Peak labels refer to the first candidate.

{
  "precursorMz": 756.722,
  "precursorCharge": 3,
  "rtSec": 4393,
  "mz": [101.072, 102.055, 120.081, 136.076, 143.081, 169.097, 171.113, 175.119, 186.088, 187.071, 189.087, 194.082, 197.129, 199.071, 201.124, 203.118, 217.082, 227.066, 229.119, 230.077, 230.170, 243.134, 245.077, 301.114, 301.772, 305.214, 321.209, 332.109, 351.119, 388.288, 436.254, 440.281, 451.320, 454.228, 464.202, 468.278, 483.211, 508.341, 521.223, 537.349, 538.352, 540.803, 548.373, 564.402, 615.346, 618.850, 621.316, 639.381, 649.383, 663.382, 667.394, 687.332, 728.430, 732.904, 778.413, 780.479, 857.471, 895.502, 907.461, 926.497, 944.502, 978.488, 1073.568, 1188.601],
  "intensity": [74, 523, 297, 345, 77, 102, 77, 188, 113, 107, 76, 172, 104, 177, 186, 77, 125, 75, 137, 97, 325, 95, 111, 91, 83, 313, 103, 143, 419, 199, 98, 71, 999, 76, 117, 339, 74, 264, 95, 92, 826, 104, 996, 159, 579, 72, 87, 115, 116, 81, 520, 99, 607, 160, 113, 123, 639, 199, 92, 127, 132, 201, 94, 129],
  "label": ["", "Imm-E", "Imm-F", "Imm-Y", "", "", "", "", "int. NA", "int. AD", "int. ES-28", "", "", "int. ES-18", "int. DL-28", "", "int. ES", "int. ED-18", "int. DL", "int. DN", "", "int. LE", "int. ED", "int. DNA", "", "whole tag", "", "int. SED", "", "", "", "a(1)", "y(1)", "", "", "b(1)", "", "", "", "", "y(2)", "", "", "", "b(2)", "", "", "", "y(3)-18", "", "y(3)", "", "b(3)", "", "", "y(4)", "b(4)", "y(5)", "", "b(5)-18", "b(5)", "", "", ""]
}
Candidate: (+304.21)-YFLESEDNADLESK(+304.21)
Confidence in the match: 99%
PTMs: a TMTpro tag on the N-terminus and a TMTpro tag on K14
Elemental formula: C88[13C]14H156N18[15N]4O35
Theoretical neutral mass: 2267.1455 Da
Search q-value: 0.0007
Measured neutral mass: 2267.144 Da
Residues whose order the peaks leave open: E6-A9

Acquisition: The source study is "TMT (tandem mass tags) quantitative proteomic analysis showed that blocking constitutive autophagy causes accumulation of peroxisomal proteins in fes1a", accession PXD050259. organism=Arabidopsis thaliana. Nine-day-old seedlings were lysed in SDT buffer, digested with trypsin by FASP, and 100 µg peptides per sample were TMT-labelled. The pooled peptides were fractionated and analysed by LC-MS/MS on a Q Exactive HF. Sample details: material: seedlings; medium: MS solid medium. Enzyme: trypsin. Spectra from Q Exactive HF, fragmentation method HCD.